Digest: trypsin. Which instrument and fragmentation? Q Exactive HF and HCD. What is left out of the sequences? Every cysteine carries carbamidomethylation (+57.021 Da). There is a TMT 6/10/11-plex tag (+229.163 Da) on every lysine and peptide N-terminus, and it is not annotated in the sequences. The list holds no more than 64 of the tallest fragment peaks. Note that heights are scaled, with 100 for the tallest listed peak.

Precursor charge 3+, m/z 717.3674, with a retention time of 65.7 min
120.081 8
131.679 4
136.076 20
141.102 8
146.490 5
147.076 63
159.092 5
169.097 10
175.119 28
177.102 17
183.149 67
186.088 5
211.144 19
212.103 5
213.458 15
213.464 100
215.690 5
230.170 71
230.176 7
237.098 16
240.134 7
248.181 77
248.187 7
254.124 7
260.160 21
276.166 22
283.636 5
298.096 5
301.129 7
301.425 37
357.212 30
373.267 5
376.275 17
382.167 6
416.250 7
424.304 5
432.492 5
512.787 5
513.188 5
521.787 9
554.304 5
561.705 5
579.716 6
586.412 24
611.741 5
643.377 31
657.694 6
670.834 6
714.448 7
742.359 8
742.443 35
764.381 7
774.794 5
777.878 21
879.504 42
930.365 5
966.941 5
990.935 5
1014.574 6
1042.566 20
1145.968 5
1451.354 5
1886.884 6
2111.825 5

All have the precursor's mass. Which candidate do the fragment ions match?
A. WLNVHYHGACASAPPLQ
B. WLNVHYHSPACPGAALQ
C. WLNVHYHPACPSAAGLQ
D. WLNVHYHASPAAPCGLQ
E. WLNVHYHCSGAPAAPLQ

WLNVHYHCSGAPAAPLQ, choice E. Match counts for b and y ions: 9 for A, 8 for B, 8 for C, 8 for D and 11 for E.

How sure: almost certain
Peak assignments: 147.076 y1 | 260.160 y2 | 357.212 y3 | 416.250 b1 | 643.377 b3 | 742.443 b4 | 879.504 b5 | 1042.566 b6 | 521.787 b6^2 | 742.359 b10^2 | 777.878 b11^2 | 512.787 b6-H2O^2 | 714.448 a4 | 1014.574 a6 | 240.134 int APA | 136.076 immonium Y | 159.092 immonium W | 230.170 cleaved tag